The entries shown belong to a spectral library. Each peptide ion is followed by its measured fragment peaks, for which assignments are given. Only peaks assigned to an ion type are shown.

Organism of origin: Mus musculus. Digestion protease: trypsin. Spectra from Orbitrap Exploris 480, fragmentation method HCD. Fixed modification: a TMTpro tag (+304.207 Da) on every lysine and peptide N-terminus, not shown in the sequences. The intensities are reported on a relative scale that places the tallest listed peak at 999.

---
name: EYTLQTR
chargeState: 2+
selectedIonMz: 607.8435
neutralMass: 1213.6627
mz_array: [136.076,158.093,175.120,259.142,276.168,305.216,343.200,387.201,404.228,406.265,434.260,500.285,506.263,517.313,569.329,597.324,598.837,618.361,670.374,680.362,698.372,781.425,783.463,793.448,811.457,939.517]
intensity_array: [84,326,999,246,208,106,52,139,119,94,373,68,48,160,65,301,61,95,111,189,790,634,78,67,380,178]
assignment: ["immonium Y","y1-NH3","y1","y2-NH3","y2","whole tag","TLQ internal","y3-NH3","y3","a1","b1","y4-NH3","YTLQ internal","y4","a2","b2","prec-H2O++","y5","a3","b3-H2O","b3","y6","a4","b4-H2O","b4","b5"]
Match confidence: near certain, 99%

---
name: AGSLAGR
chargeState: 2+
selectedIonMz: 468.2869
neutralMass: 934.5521
mz_array: [157.109,158.093,175.120,242.152,243.147,285.169,286.153,303.179,305.217,329.185,348.259,376.254,399.239,416.264,433.276,459.281,492.314,502.298,520.309,543.292,560.320,605.398,615.383,633.394,733.458,761.456]
intensity_array: [22,177,999,87,36,23,264,87,48,26,26,91,60,54,109,27,67,124,685,56,99,175,61,403,36,90]
assignment: ["y1-H2O","y1-NH3","y1","LAG internal","y5-H2O++","y3-H2O","y3-NH3","y3","whole tag","GSLA internal","a1","b1","y4-NH3","y4","b2","prec-H2O++","a3","b3-H2O","b3","y6-NH3","y6","a4","b4-H2O","b4","a6","b6"]
Match confidence: very likely, 90%

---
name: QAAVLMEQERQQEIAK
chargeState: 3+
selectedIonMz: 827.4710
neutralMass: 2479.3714
mz_array: [305.216,405.280,433.276,451.323,476.319,504.313,522.361,547.356,575.351,588.858,635.445,646.425,674.420,717.409,764.489,787.505,892.549,918.547,923.480,923.984,980.527,989.044,989.549,1016.045,1024.561,1047.589,1304.688,1305.692,1562.855,1693.893,1694.898,1806.992,1807.985]
intensity_array: [386,249,990,513,87,567,669,134,999,125,320,120,922,174,198,660,118,225,198,378,189,101,165,233,128,259,102,106,95,142,194,156,268]
assignment: ["whole tag","a1","b1","y1","a2","b2","y2","a3","b3","y7++","y3","a4","b4","y9++","y4","b5","y5","b6","b13++","b13++ M+1","y14-NH3++","y14++","y14++ M+1","y15-NH3++","y15++","b7","b9","b9 M+1","y10","y11","y11 M+1","y12","y12 M+1"]
Match confidence: near certain, 99%